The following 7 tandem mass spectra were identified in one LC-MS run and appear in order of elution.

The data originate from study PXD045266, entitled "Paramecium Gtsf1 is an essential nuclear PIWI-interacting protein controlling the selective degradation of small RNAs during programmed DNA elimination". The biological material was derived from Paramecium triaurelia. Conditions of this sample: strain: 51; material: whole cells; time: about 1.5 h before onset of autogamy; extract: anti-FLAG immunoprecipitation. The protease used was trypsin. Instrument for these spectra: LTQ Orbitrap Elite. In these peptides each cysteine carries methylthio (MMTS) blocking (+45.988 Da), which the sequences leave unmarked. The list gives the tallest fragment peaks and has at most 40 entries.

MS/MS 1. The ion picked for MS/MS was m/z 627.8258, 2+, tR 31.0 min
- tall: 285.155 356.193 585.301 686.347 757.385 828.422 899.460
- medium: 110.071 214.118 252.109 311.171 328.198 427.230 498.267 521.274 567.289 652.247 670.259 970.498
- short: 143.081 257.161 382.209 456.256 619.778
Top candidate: AAAAAAAAPAGGAADK
Probability: 0.90
Other contenders: nothing close
Precursor neutral mass: 1253.637 Da
Ions assigned:
* 686.347 = y8
* 757.385 = y9 +A
* 828.422 = y10 +A
* 899.460 = y11 +A
* 970.498 = y12 +A
* 521.274 = y13 2+ +A
* 143.081 = b2 +AA
* 214.118 = b3 +A
* 285.155 = b4 +A
* 356.193 = b5 +A
* 427.230 = b6 +A
* 498.267 = b7 +A
* 257.161 = a4
* 328.198 = a5
* 311.171 = AAAP internal

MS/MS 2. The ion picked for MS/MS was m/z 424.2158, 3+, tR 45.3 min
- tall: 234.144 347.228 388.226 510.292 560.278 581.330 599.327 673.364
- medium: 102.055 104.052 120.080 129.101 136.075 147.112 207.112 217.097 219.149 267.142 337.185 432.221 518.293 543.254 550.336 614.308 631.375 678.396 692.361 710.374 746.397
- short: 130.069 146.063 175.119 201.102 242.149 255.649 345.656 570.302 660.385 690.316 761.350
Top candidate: MKETAEAYLSK
Probability: 0.99
Other contenders: nothing close
Precursor neutral mass: 1269.626 Da
Ions assigned:
* 147.112 = y1 +K
* 234.144 = y2 +S
* 347.228 = y3 +L
* 510.292 = y4 +Y
* 255.649 = y4 2+
* 581.330 = y5 +A
* 710.374 = y6 +E
* 570.302 = y10 2+
* 690.316 = b6
* 345.656 = b6 2+
* 761.350 = b7 +A
* 129.101 = y1-H2O
* 692.361 = y6-H2O
* 543.254 = b5-H2O
* 102.055 = E immonium
* 104.052 = M immonium
* 136.075 = Y immonium

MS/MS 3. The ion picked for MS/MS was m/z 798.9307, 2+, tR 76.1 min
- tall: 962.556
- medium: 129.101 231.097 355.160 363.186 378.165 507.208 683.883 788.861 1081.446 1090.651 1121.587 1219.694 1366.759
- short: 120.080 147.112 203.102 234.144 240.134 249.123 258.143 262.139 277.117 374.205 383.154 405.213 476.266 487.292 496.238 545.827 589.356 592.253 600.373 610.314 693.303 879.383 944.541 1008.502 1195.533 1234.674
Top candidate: TEFEKPYILITDK
Probability: 0.99
Other contenders: nothing close
Precursor neutral mass: 1595.847 Da
Ions assigned:
* 147.112 = y1 +K
* 262.139 = y2 +D
* 363.186 = y3 +T
* 476.266 = y4 +I
* 589.356 = y5 +L
* 962.556 = y8 +PYI
* 1090.651 = y9 +K
* 545.827 = y9 2+
* 1219.694 = y10 +E
* 1366.759 = y11 +F
* 683.883 = y11 2+
* 231.097 = b2 +TE
* 378.165 = b3 +F
* 507.208 = b4 +E
* 1008.502 = b8
* 1121.587 = b9 +L
* 1234.674 = b10 +I
* 129.101 = y1-H2O
* 944.541 = y8-H2O
* 496.238 = b8-NH3 2+
* 203.102 = a2
* 240.134 = EK-H2O internal
* 249.123 = EF-CO internal
* 258.143 = EK internal
* 277.117 = EF internal
* 374.205 = PYI internal
* 405.213 = FEK internal
* 487.292 = PYIL internal
* 600.373 = PYILI internal
* 120.080 = F immonium

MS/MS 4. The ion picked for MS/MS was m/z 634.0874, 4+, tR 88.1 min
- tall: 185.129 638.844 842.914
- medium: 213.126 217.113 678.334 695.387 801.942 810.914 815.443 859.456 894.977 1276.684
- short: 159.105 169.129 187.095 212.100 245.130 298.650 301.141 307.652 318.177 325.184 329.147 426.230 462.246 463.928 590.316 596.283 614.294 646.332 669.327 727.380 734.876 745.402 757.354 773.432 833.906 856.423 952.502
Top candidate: LMANTTIADGGVLPNIHPHLYSAK
Probability: 0.90
Other contenders: nothing close
Precursor neutral mass: 2532.320 Da
Ions assigned:
* 815.443 = y7
* 952.502 = y8 +H
* 590.316 = y10 2+ +NI
* 1276.684 = y11 +P
* 638.844 = y11 2+
* 426.230 = y11 3+
* 695.387 = y12 2+ +L
* 463.928 = y12 3+
* 773.432 = y14 2+ +GV
* 801.942 = y15 2+ +G
* 859.456 = y16 2+ +D
* 894.977 = y17 2+ +A
* 245.130 = b2 +LM
* 614.294 = b6-H2O
* 727.380 = b7-H2O
* 185.129 = IA internal
* 329.147 = DGGV internal
* 462.246 = PNIH internal

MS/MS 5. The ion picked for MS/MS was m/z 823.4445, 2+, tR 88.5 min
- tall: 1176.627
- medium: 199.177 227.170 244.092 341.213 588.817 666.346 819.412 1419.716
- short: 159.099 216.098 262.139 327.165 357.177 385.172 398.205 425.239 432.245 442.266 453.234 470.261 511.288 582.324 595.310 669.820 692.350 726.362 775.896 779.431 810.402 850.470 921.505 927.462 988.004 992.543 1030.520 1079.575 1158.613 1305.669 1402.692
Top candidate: IINEPSAAAIAYGLDK
Probability: 0.99
Other contenders: nothing close
Precursor neutral mass: 1644.874 Da
Ions assigned:
* 262.139 = y2 +DK
* 432.245 = y4 +GL
* 595.310 = y5 +Y
* 666.346 = y6 +A
* 779.431 = y7 +I
* 850.470 = y8 +A
* 921.505 = y9 +A
* 992.543 = y10 +A
* 1079.575 = y11 +S
* 1176.627 = y12 +P
* 588.817 = y12 2+
* 1305.669 = y13 +E
* 1419.716 = y14 +N
* 470.261 = b4
* 1158.613 = y12-H2O
* 1402.692 = y14-NH3
* 453.234 = b4-NH3
* 442.266 = a4
* 216.098 = NE-CO internal
* 244.092 = NE internal
* 327.165 = PSAA internal
* 357.177 = INE internal
* 385.172 = EPSA internal
* 398.205 = PSAAA internal
* 511.288 = PSAAAI internal

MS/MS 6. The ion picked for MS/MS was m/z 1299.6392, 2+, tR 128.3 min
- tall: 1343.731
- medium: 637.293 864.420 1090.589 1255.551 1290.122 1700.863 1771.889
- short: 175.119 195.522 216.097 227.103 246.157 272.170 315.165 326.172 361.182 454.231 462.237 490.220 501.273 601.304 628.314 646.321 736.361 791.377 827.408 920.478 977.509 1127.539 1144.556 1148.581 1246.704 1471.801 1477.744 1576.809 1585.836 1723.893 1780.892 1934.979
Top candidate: SQVFTTYADNQPGVLIQVFEGER
Probability: 0.99
Other contenders: nothing close
Precursor neutral mass: 2597.264 Da
Ions assigned:
* 175.119 = y1 +R
* 361.182 = y3 +GE
* 490.220 = y4 +E
* 637.293 = y5 +F
* 736.361 = y6 +V
* 864.420 = y7 +Q
* 977.509 = y8 +I
* 1090.589 = y9 +L
* 1343.731 = y12 +PGV
* 1471.801 = y13 +Q
* 1585.836 = y14 +N
* 1700.863 = y15 +D
* 1771.889 = y16 +A
* 1934.979 = y17 +Y
* 216.097 = b2 +SQ
* 315.165 = b3 +V
* 462.237 = b4 +F
* 827.408 = b7 +TTY
* 1255.551 = b11
* 646.321 = b6-H2O

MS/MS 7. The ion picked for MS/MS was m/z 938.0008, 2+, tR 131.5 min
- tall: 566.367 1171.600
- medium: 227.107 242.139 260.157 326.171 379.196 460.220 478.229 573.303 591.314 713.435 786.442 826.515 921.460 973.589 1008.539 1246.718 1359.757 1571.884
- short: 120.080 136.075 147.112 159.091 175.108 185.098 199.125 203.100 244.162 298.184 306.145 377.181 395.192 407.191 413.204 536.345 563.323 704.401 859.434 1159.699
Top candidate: TTGFALIYDTQQYLLK
Probability: 0.98
Other contenders: nothing close
Precursor neutral mass: 1873.987 Da
Ions assigned:
* 147.112 = y1 +K
* 536.345 = y4 +YLL
* 1008.539 = y8
* 1171.600 = y9 +Y
* 203.100 = b2 +TT
* 407.191 = b4 +GF
* 478.229 = b5 +A
* 591.314 = b6 +L
* 704.401 = b7 +I
* 460.220 = b5-H2O
* 573.303 = b6-H2O
* 175.108 = a2
* 379.196 = a4
* 563.323 = a6
* 306.145 = TGF internal
* 377.181 = TGFA internal
* 120.080 = F immonium
* 136.075 = Y immonium